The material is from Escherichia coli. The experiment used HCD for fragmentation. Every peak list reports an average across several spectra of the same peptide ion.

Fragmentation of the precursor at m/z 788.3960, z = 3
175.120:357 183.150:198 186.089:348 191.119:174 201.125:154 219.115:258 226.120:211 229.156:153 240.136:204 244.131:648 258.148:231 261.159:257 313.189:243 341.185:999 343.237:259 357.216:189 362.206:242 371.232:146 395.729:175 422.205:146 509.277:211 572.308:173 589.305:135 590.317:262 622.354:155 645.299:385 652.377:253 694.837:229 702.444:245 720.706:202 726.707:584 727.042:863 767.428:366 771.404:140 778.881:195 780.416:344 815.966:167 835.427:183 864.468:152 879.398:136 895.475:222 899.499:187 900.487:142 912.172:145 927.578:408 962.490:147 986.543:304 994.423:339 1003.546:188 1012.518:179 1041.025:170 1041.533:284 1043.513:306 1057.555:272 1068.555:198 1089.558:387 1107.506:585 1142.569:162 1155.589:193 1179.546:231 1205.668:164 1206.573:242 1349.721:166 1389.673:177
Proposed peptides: {"NAPGTMM[Oxidation]ILRDEEVPALFTNK": "45%", "NAPGTM[Oxidation]MILRDEEVPALFTNK": "45%"}
The peaks do not settle the modification site.
Organism: Escherichia coli
Matched peaks, taking the likeliest candidate:
175.120 357 ?
183.150 198 ?
186.089 348 b2
191.119 174 ?
201.125 154 ?
219.115 258 ?
226.120 211 int APG
229.156 153 ?
240.136 204 ?
244.131 648 y2-NH3
258.148 231 ?
261.159 257 y2
313.189 243 ?
341.185 999 ?
343.237 259 ?
357.216 189 ?
362.206 242 y3
371.232 146 ?
395.729 175 y7++
422.205 146 ?
509.277 211 y4
572.308 173 ?
589.305 135 ?
590.317 262 ?
622.354 155 y5
645.299 385 ?
652.377 253 ?
694.837 229 ?
702.444 245 ?
720.706 202 ?
726.707 584 y19+++
727.042 863 y19+++ isotope
767.428 366 ?
771.404 140 ?
778.881 195 ?
780.416 344 ?
815.966 167 ?
835.427 183 ?
864.468 152 ?
879.398 136 ?
895.475 222 ?
899.499 187 ?
900.487 142 ?
912.172 145 ?
927.578 408 ?
962.490 147 ?
986.543 304 ?
994.423 339 ?
1003.546 188 ?
1012.518 179 y17++
1041.025 170 y18++
1041.533 284 y18++ isotope
1043.513 306 b19-NH3++
1057.555 272 y19-CH4SO++
1068.555 198 ?
1089.558 387 y19++
1107.506 585 ?
1142.569 162 ?
1155.589 193 ?
1179.546 231 ?
1205.668 164 ?
1206.573 242 ?
1349.721 166 ?
1389.673 177 ?